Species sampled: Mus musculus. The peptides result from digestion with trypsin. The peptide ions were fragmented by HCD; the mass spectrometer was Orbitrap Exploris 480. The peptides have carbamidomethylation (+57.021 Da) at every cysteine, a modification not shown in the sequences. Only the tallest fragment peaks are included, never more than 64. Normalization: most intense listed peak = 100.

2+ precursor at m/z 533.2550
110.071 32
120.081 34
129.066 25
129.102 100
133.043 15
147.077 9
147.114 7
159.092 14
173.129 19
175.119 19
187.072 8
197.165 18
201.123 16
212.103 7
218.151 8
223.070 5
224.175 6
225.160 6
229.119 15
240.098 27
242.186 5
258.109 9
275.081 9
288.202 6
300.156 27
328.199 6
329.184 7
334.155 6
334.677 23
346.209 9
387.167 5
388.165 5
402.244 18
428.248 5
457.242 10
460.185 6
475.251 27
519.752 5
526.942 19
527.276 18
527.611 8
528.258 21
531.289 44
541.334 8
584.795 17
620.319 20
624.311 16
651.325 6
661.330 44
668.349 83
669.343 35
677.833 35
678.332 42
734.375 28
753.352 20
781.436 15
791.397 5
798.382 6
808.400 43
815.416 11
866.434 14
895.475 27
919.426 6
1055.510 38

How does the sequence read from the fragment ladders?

A precursor at m/z 533.2550 with charge 2+ means a neutral mass of 1064.495 Da.

y series, read from the C-terminus, starting from water plus a proton (19.018):
y1 147.114: +128.096 = K
y2 218.151: +71.037 = A
y3 346.209: +128.058 = Q
y4 475.251: +129.042 = E
y5 661.330: +186.079 = W
y6 808.400: +147.070 = F
Spacing between the final y ion and MH+: 257.10 = a gap consistent with A + W, or C(+57.02) + P, or E + Q

Combined: (257.10 Da)FWEQAK. These steps give only the mass of each gap.

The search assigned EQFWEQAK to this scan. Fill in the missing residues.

Gap 257.10 -> EQ (257.101)
Calculated mass 1064.493 Da; observed 1064.495 Da.

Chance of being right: 99%
Fragment matches: F immonium at 120.081, y1-18 at 129.102, y1 at 147.114, W immonium at 159.092, y2-17 at 201.123, y2 at 218.151, b2-18 at 240.098, b2 at 258.109, y3-18 at 328.199, y3-17 at 329.184, y3 at 346.209, b3-18 at 387.167, y4-18 at 457.242, y4 at 475.251, y5 at 661.330, y6 at 808.400, y7-17 at 919.426